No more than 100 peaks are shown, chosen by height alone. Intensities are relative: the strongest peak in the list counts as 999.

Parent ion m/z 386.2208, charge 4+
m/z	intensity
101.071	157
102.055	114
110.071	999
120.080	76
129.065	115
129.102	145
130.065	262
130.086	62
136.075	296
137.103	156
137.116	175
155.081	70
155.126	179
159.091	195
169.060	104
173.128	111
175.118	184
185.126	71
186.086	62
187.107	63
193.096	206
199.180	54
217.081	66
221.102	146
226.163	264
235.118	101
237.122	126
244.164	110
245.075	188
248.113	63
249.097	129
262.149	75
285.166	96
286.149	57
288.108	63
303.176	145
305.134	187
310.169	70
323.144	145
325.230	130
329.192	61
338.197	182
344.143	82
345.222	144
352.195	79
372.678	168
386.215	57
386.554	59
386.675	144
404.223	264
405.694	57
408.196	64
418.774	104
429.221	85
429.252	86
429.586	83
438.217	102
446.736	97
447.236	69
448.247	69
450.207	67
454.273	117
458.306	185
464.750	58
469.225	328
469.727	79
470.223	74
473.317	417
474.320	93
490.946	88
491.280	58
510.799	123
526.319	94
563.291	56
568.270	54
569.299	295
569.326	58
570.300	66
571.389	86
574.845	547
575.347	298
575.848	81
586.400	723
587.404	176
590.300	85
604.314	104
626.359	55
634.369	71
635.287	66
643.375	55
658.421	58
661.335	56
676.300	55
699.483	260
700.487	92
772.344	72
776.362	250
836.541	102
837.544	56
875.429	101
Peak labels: 473.317 is y4; 586.400 is y5; 699.483 is y6; 836.541 is y7; 418.774 is y7(2+); 526.319 is y9(2+); 574.845 is y10(2+); 643.375 is y11(2+); 429.252 is y11(3+); 490.946 is y13(3+); 129.065 is b2; 129.102 is y1-H2O; 130.086 is y1-NH3; 634.369 is y11-H2O(2+); 101.071 is a2; 323.144 is internal GQH; 450.207 is internal QHPS; 563.291 is internal PSQHL; 110.071 is H immonium; 429.586 is y11(3+) M+1; 474.320 is y4 M+1; 491.280 is y13(3+) M+1; 575.347 is y10(2+) M+1; 575.848 is y10(2+) M+2; 587.404 is y5 M+1; 700.487 is y6 M+1; 837.544 is y7 M+1
Candidate peptides:
#1 AGQHPSQHLIGLRK	99%
Matched intensity: 38%
Protein match: Vezatin (VEZT, Q9HBM0)
Residues: 247-260
Protein's organism: Homo sapiens
Neutral mass: 1540.854 Da
Residues whose order the peaks leave open: S6-Q7, G11-K14

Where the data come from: This sample is of Homo sapiens origin. Sample details: strain: HEK293; material: cells; method: SILAC labelling; fraction: 05. Peptides were produced with trypsin as the protease. Fragmentation mode: HCD.